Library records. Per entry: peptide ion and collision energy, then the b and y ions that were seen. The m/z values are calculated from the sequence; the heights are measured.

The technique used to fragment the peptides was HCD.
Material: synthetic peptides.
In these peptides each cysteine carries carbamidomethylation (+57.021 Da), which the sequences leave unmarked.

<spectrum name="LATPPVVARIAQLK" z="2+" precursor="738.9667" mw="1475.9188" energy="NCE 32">
<moz>147.113 185.128 260.197 286.176 499.329 509.824 547.856 596.382 646.906 799.515 898.583 997.652 1094.704 1191.757 1217.736 1292.805 1363.842</moz>
<rel>0.062 0.109 0.041 0.068 0.012 0.008 0.190 1.000 0.116 0.047 0.061 0.035 0.242 0.190 0.017 0.024 0.012</rel>
<label>"y1" "b2" "y2" "b3" "y9 2+" "b10 2+" "y10 2+" "y11 2+" "y12 2+" "y7" "y8" "y9" "y10" "y11" "b12" "y12" "y13"</label>
</spectrum>

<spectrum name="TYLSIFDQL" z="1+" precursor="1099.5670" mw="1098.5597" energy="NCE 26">
<moz>260.160 265.118 375.187 378.202 465.234 522.256 578.318 635.340 722.372 725.387 835.456 840.414 968.472 998.519</moz>
<rel>0.375 0.686 0.267 0.691 1.000 0.845 0.604 0.422 0.383 0.384 0.340 0.540 0.383 0.018</rel>
<label>"y2" "b2" "y3" "b3" "b4" "y4" "b5" "y5" "y6" "b6" "y7" "b7" "b8" "y8"</label>
</spectrum>

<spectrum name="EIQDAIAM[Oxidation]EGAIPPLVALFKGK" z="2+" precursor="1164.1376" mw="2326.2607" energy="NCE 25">
<moz>204.134 332.229 479.298 486.219 557.257 592.382 663.419 670.341 741.378 829.471 886.013 888.413 921.531 979.045 1017.456 1043.074 1069.677 1074.477 1145.514 1182.761 1253.798 1258.598 1310.819 1439.862 1586.897 1657.935</moz>
<rel>0.031 0.036 0.069 0.021 0.184 0.045 0.080 0.145 0.089 0.028 0.039 0.061 0.054 0.034 0.091 0.030 1.000 0.043 0.205 0.134 0.040 0.294 0.130 0.076 0.073 0.138</rel>
<label>"y2" "y3" "y4" "b4" "b5" "y5" "y6" "b6" "b7" "y16 2+" "y17 2+" "b8" "y18 2+" "y19 2+" "b9" "y20 2+" "y10" "b10" "b11" "y11" "y12" "b12" "y13" "y14" "y15" "y16"</label>
</spectrum>

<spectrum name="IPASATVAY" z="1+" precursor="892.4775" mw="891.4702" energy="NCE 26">
<moz>182.081 211.144 253.118 282.181 352.187 369.213 440.250 453.234 524.271 541.298 611.304 640.366 682.341 711.404 779.393</moz>
<rel>0.006 0.068 0.036 0.059 0.019 0.128 0.304 0.023 0.010 0.517 0.040 1.000 0.013 0.757 0.198</rel>
<label>"y1" "b2" "y2" "b3" "y3" "b4" "b5" "y4" "y5" "b6" "y6" "b7" "y7" "b8" "y8"</label>
</spectrum>